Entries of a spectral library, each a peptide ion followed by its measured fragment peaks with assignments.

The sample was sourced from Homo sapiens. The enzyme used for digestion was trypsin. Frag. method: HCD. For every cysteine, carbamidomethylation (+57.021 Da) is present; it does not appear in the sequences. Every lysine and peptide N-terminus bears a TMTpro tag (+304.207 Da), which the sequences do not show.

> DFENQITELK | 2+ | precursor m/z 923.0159
110.071 16.9
120.081 12.3 (imm(F))
136.075 18.2
175.119 18.7
227.751 14.4
230.171 47.9
232.178 9.6
233.180 14.5
241.082 7.3
243.109 6.5 (internal NQ)
305.215 27.6 (cleaved tag)
306.158 5.5
323.226 5.2
348.257 6.4
388.290 12.0
418.300 7.8
420.242 70.1 (b1)
451.321 90.4 (y1)
508.343 8.4
539.314 6.9 (a2)
564.403 46.9 (y2)
567.310 24.4 (b2)
668.358 12.3 (a3)
693.447 30.9 (y3)
696.351 43.0 (b3)
714.910 8.0
782.401 7.7 (a4)
794.493 62.6 (y4)
810.393 49.8 (b4)
827.420 19.4
841.476 10.8
842.473 12.5
907.582 26.6 (y5)
910.457 27.2 (a5)
914.008 5.4 (precursor-H2O 2+)
914.503 18.9 (precursor-NH3 2+)
938.452 100.0 (b5)
1018.608 5.1 (y6-NH3)
1023.544 11.0 (a6)
1035.638 7.0 (y6)
1051.536 58.0 (b6)
1132.658 5.2 (y7-NH3)
1134.575 9.8 (b7-H2O)
1135.564 8.3 (b7-NH3)
1149.680 12.6 (y7)
1152.581 25.0 (b7)
1238.581 5.2
1253.638 6.1 (a8)
1263.615 18.9 (b8-H2O)
1281.623 36.7 (b8)
1394.703 16.4 (b9)
1425.789 7.8 (y9)
1540.813 6.5
1615.841 5.6
1666.869 7.3
1669.875 7.3
1670.859 6.0
1671.875 8.9
1672.872 10.2
1682.894 7.1
1683.893 18.5
1684.896 23.3
1687.903 22.9
1689.906 33.5
How sure: 99%